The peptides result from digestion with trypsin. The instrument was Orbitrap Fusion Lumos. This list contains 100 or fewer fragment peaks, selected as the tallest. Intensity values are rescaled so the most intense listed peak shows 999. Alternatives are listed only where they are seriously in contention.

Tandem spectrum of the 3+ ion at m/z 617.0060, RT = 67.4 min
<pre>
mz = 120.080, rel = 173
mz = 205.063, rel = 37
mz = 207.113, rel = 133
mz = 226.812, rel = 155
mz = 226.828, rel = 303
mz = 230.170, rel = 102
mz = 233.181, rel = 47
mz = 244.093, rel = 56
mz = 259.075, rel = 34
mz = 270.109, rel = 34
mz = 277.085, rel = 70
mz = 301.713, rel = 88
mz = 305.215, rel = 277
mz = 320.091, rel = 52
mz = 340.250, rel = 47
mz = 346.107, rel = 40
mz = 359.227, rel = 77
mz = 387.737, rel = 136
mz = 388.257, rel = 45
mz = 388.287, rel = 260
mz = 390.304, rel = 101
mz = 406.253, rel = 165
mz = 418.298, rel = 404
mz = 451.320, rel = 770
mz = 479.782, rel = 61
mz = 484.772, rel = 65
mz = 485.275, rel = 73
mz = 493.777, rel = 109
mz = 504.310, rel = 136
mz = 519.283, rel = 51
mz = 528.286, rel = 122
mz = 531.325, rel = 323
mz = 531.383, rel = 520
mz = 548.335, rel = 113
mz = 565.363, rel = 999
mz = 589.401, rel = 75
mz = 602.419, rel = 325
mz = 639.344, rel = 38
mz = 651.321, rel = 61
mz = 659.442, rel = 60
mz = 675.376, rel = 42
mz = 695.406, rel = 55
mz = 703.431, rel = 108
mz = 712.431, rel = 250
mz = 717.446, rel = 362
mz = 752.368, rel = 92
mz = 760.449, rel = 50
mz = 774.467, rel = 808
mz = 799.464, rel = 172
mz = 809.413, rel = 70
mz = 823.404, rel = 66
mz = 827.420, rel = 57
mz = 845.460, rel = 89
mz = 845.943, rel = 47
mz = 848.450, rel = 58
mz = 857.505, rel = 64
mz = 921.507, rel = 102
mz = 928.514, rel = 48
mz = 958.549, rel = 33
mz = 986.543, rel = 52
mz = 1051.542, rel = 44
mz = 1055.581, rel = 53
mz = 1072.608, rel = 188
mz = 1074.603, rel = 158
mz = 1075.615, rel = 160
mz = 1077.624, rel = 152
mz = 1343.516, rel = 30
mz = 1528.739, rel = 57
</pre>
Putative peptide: (+304.21)-LLADGM(+15.99)ESFNK(+304.21)
Confidence: 99%
Mods: a TMTpro tag on the N-terminus, oxidation on M6 and a TMTpro tag on K11
Theoretical neutral mass: 1847.9948 Da
Matched intensity: 57%
Bond coverage: 10 of 10
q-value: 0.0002
Stretches of unproven order: none
Fragment ions: [(120.080, "immonium F"), (205.063, "internal GM(+15.99)"), (244.093, "internal ADG"), (259.075, "internal M(+15.99)E-H2O"), (277.085, "internal M(+15.99)E"), (305.215, "cleaved tag"), (320.091, "internal DGM(+15.99)"), (390.304, "a1"), (418.298, "b1"), (451.320, "y1"), (531.383, "b2"), (548.335, "y2-NH3"), (565.363, "y2"), (602.419, "b3"), (695.406, "y3-NH3"), (712.431, "y3"), (717.446, "b4"), (774.467, "b5"), (799.464, "y4"), (857.505, "b6-CH4SO"), (921.507, "b6"), (928.514, "y5"), (986.543, "b7-CH4SO")]